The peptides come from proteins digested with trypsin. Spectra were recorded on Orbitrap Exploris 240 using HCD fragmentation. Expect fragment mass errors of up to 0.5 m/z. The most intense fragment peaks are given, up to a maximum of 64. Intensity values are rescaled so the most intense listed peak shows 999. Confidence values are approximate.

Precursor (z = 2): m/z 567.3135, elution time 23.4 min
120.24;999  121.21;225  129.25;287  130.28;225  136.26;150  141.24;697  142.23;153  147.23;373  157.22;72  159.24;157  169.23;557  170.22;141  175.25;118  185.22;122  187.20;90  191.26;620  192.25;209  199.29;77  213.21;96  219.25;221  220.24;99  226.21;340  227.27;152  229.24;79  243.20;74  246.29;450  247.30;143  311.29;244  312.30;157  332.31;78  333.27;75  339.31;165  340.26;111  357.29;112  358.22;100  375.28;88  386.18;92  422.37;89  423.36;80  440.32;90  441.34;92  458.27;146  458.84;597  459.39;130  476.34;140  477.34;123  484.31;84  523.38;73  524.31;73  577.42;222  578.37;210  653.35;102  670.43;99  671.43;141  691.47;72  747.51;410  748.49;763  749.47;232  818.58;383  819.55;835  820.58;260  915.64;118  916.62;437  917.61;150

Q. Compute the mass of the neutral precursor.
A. Evaluating 2 × (m/z − 1.00728) gives 1132.612 Da.

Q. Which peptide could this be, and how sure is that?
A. FAPAGLTTEVK [99%]

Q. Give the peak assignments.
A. 129.25 -> y1-H2O | 147.23 -> y1 | 191.26 -> a2 | 219.25 -> b2 | 229.24 -> y2-NH3 | 246.29 -> y2 | 357.29 -> y3-H2O | 375.28 -> y3 | 458.27 -> y9++ or y4-H2O | 476.34 -> y4 | 577.42 -> y5 | 747.51 -> y7 | 818.58 -> y8 | 915.64 -> y9

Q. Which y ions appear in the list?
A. y1, y2, y3, y4, y5, y7, y8 and y9.

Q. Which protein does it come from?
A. Elongation factor 1-alpha (544670, A0A7M7H3B9), residues 280 to 290; number of other genes with the same peptide: 3.

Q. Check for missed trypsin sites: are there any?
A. No missed cleavages.

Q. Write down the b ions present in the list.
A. b2.